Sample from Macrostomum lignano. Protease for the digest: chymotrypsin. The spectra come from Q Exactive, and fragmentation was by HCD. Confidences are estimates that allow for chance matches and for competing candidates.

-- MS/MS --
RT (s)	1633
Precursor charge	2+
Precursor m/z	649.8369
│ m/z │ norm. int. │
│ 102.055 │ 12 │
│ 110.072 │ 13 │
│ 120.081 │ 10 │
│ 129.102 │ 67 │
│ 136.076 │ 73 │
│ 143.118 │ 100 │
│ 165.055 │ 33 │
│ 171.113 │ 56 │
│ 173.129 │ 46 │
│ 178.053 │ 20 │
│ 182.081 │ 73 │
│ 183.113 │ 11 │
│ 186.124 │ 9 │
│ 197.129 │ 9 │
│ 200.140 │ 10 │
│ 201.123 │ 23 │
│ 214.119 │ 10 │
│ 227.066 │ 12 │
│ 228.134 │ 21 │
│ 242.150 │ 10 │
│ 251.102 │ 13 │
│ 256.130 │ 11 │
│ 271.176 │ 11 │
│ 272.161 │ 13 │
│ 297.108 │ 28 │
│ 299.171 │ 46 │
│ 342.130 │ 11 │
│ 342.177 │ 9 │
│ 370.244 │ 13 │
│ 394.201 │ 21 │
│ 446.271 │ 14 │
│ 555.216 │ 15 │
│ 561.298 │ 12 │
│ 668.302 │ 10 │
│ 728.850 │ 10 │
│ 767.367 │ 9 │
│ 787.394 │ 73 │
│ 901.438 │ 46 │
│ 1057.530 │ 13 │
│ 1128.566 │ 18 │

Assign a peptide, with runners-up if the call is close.
AVAGVNPEDRSAL
Confidence in the match: 99%

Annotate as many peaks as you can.
E immonium (102.055), a2 (143.118), b2 (171.113), internal VN-CO (186.124), internal VN (214.119), internal VAG (228.134), b3 (242.150), a4 (271.176), y3-H2O (272.161), b4 (299.171), internal PED (342.130), internal AGVN (342.177), y7^2 (394.201), y4 (446.271), y5 (561.298), y7 (787.394), y8 (901.438), y10 (1057.530), y11 (1128.566)

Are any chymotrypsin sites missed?
No site was missed.

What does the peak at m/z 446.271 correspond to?
Ion y4 is the peak at m/z 446.271: the last 4 residues (RSAL), charge 1+.